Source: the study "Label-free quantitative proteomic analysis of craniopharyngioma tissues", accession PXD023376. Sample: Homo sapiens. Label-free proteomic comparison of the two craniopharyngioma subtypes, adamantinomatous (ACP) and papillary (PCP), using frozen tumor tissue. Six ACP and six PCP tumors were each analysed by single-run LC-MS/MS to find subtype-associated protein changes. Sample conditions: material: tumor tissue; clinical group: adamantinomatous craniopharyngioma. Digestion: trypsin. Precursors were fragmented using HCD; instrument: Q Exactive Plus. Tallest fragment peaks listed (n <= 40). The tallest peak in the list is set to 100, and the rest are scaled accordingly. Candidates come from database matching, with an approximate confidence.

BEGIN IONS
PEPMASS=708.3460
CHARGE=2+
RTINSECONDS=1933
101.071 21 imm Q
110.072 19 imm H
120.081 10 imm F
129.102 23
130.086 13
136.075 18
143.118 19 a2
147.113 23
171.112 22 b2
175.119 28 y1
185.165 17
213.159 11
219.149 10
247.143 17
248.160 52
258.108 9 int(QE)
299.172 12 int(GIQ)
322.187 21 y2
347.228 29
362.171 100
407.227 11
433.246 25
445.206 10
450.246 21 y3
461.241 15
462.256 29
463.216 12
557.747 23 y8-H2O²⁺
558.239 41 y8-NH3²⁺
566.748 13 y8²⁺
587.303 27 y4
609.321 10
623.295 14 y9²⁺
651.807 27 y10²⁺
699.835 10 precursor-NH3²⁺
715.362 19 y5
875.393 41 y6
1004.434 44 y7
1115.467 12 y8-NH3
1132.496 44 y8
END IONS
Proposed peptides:
* IGIQEC(+57.02)QHQFR (strong)
* LGIQEC(+57.02)QHQFR (very weak)
Modified residues: carbamidomethylation on C6
Calculated monoisotopic mass: 1414.6776 Da
Share of listed intensity explained: 54%
Residues the ladder does not order: none